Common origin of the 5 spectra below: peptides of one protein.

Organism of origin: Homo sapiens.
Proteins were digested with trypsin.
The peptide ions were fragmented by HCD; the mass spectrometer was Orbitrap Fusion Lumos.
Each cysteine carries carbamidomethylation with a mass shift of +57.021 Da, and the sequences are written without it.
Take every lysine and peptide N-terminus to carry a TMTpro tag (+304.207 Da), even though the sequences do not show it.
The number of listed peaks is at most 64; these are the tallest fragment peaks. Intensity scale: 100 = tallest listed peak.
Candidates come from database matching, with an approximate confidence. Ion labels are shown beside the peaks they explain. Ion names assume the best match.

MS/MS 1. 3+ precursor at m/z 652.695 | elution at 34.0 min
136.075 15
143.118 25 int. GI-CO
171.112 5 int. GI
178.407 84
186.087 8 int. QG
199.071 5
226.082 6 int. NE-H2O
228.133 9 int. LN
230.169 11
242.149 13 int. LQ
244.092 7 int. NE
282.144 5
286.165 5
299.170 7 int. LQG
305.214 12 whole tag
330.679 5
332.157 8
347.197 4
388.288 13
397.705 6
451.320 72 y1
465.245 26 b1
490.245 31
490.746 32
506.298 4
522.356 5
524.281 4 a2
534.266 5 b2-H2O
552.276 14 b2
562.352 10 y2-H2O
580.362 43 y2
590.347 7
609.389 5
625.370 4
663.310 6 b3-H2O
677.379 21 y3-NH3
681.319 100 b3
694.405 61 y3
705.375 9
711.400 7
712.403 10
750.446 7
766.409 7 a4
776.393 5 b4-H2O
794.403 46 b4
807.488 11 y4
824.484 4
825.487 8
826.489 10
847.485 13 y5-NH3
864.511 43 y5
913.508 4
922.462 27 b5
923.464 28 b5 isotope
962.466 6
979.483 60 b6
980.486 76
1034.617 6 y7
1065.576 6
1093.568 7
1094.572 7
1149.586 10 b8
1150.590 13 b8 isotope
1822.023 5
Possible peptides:
1. CSELQGIGLNEK: 99%

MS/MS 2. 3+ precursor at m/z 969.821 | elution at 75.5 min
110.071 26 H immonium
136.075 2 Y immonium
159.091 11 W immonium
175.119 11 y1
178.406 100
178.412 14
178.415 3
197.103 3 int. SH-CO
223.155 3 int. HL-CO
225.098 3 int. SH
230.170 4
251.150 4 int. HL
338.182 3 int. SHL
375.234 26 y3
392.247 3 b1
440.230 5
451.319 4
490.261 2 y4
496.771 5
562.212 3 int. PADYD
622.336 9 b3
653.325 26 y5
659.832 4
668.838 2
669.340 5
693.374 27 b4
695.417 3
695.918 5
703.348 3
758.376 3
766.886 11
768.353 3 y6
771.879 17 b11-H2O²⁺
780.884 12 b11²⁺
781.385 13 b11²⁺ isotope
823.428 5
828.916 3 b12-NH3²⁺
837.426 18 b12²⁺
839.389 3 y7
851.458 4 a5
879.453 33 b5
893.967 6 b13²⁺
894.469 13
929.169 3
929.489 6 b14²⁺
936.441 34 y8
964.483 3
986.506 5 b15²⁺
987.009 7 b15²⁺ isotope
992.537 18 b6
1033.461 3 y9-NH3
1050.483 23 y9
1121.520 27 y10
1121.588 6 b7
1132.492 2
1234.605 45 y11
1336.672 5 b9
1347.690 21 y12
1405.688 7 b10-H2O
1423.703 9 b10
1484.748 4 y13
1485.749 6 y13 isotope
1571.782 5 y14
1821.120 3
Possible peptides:
1. STEAWIENTSHLLANPADYDSLR: 99%

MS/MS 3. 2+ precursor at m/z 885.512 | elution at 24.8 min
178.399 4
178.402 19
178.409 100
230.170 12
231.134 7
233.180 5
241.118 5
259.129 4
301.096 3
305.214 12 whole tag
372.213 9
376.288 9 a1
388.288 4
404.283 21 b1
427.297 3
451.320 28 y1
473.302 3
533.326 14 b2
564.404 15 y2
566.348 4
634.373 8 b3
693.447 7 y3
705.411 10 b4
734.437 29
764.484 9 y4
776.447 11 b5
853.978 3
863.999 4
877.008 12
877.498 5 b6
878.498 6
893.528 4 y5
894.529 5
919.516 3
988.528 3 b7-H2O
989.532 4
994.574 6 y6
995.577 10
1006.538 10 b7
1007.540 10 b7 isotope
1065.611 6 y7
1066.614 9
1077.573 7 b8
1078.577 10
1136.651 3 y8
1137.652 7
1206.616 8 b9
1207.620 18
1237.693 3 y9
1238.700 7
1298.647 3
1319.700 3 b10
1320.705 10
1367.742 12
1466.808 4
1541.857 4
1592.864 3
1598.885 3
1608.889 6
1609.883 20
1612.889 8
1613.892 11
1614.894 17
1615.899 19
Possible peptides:
1. VETAATEAELK: 99%

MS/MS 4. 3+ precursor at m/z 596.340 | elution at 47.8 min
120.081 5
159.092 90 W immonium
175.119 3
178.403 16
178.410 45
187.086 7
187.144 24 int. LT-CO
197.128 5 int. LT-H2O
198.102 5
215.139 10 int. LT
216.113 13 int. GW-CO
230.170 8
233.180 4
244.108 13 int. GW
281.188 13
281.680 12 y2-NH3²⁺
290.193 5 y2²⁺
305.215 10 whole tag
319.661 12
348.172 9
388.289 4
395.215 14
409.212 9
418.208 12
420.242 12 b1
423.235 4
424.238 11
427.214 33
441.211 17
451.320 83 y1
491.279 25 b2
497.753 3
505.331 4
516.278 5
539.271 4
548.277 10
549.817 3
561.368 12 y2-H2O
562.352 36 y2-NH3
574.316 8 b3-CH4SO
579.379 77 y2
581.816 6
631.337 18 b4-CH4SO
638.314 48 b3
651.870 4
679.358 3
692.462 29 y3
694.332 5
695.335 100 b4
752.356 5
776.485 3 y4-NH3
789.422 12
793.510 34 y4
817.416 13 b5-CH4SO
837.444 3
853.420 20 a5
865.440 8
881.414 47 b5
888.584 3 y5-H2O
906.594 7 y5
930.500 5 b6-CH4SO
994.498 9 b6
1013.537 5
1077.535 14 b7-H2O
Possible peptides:
1. DAM[Oxidation]GWLTLQK: 99%

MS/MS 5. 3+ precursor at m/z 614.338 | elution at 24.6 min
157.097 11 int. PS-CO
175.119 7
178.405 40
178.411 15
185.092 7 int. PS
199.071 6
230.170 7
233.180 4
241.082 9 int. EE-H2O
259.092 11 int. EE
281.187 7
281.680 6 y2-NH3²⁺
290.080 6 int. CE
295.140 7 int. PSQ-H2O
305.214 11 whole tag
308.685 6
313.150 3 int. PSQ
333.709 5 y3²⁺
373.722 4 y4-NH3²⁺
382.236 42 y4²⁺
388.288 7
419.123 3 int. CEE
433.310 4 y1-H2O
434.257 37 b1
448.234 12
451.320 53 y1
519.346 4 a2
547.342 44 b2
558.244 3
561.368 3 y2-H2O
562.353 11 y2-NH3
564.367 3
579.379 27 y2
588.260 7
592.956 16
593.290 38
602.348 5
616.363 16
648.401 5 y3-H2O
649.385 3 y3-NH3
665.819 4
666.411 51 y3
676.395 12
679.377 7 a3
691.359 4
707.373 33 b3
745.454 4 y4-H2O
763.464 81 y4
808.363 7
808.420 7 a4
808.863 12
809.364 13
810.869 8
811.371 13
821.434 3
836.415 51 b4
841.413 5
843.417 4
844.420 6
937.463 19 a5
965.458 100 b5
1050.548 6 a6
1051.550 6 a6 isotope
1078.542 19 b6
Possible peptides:
1. ELCEELPSQK: 99%

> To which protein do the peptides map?
Nesprin-2 (SYNE2, Q8WXH0).